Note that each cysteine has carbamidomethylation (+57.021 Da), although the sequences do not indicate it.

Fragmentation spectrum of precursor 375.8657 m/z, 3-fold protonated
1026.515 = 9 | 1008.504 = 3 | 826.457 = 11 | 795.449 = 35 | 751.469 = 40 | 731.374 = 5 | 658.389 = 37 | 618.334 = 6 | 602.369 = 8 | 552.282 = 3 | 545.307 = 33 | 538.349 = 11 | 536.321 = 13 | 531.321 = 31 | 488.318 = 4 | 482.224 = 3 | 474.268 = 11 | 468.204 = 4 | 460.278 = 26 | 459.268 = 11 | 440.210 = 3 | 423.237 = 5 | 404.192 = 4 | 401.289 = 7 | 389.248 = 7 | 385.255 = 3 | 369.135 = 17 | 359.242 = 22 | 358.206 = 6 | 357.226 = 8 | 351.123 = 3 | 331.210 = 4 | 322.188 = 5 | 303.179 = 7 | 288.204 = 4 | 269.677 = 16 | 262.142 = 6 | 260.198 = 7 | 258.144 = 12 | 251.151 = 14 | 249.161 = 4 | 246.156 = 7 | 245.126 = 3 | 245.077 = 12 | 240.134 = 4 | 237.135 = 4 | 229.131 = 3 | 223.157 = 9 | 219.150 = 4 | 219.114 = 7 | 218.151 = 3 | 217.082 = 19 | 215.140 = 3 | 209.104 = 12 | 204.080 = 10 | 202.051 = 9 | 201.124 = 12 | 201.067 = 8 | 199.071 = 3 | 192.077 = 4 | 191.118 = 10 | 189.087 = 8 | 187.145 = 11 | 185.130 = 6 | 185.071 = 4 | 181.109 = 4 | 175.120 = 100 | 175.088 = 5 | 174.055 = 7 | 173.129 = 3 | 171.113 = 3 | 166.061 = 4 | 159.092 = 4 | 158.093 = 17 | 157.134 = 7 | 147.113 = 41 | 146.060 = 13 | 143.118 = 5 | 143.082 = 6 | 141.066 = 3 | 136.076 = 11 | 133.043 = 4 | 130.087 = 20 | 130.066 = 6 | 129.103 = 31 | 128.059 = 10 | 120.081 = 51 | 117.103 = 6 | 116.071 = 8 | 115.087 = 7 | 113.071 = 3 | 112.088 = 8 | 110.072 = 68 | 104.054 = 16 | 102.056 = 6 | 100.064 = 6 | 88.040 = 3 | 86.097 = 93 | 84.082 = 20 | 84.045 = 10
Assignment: VCAHLADIAR (99%)
Chemical formula: C47H80N16O14S | Monoisotopic mass: 1124.5761 Da | Bonds covered: 8 of 9 | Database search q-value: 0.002 | Precursor neutral mass: 1124.575 Da
Peak labels:
- 175.12: y1
- 246.16: y2
- 359.24: y3
- 474.27: y4
- 545.31: y5
- 658.39: y6
- 795.45: y7
- 1026.52: y9
- 468.20: b4
- 158.09: y1-NH3
- 229.13: y2-NH3
- 1008.50: y9-H2O
- 440.21: a4
- 322.19: int. AHL
- 369.14: int. CAH
- 86.10: imm(L/I)
- 88.04: imm(D)
- 110.07: imm(H)
- 112.09: imm(R-NH3)
- 133.04: imm(C(cam))

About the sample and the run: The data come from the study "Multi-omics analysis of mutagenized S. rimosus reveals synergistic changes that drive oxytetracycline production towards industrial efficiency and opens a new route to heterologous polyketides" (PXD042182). The sample was obtained from Streptomyces rimosus subsp. rimosus. Experimental condition: material: cells. Proteolysis was carried out with trypsin. Analysis was carried out on Q Exactive HF. Processing: isotope clusters collapsed and converted to charge 1; other peaks left as measured.